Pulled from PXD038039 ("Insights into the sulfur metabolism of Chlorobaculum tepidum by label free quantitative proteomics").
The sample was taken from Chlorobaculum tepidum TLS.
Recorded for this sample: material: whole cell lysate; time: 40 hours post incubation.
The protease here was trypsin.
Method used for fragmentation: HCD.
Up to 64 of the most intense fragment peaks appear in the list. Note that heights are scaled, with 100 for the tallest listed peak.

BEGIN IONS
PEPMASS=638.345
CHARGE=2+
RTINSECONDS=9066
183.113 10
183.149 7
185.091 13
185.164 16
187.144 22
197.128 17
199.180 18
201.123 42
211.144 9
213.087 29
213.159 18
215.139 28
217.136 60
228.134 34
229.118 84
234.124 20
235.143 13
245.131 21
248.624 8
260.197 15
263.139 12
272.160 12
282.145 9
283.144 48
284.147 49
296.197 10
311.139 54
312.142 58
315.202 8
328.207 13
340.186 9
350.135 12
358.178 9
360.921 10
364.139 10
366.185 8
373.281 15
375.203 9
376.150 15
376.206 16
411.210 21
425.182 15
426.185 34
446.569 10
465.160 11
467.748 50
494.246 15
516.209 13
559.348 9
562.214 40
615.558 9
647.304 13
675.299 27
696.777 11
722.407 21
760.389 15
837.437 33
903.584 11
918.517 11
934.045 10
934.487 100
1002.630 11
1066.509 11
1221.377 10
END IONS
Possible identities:
1) LDLPDYADILK (confident)
Bond coverage: 7 of 10 | Stretches of unproven order: L1-D2, A7-D8, L10-K11
Peak labels:
- a2, 201.123
- b2, 229.118
- y2, 260.197
- int DYA, 350.135
- y3, 373.281
- int PDY, 376.150
- int DYAD, 465.160
- y8²⁺, 467.748
- y5, 559.348
- int PDYAD, 562.214
- int PDYADI, 675.299
- y6, 722.407
- y7, 837.437
- y8, 934.487